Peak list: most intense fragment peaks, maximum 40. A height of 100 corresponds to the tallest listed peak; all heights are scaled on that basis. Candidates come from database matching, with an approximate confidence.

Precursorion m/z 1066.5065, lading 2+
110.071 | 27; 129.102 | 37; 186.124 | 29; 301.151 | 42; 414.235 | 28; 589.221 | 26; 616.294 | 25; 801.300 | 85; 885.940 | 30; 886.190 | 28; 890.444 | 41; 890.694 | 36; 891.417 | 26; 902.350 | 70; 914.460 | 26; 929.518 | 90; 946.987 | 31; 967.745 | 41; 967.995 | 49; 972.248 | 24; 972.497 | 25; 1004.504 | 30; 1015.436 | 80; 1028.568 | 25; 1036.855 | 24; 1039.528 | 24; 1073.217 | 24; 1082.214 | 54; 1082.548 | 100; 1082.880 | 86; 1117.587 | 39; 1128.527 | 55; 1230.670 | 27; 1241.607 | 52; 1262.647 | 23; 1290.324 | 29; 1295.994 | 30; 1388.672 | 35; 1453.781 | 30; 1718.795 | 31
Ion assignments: 186.124 = b(2) | 301.151 = b(3) | 414.235 = b(4) | 589.221 = y(5) | 616.294 = b(6) | 801.300 = y(7) | 891.417 = b(8) | 902.350 = y(8) | 1004.504 = b(9) | 1015.436 = y(9) | 1117.587 = b(10) | 1128.527 = y(10) | 1230.670 = b(11) | 1241.607 = y(11) | 1388.672 = y(12) | 1718.795 = y(15)
Shortlist:
1. GKDISDQFLILTPDFSGQE with a sodium ion in place of a proton (+21.982 Da) (unlocalised) (prob. 90%)
Protein match: Prepilin-type N-terminal cleavage/methylation domain-containing protein (Amuc_0394, B2UNC1); Protein positions: 234-252; Taxon: Akkermansia muciniphila; Observed mass: 2130.998 Da

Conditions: The sample was obtained from Akkermansia muciniphila ATCC BAA-835. Sample conditions: strain: MucT (ATCC BAA-835); material: cells; medium: basal medium; treatment: vehicle control; time: 21 h. Digest: trypsin. Setup: Orbitrap Exploris 480, HCD.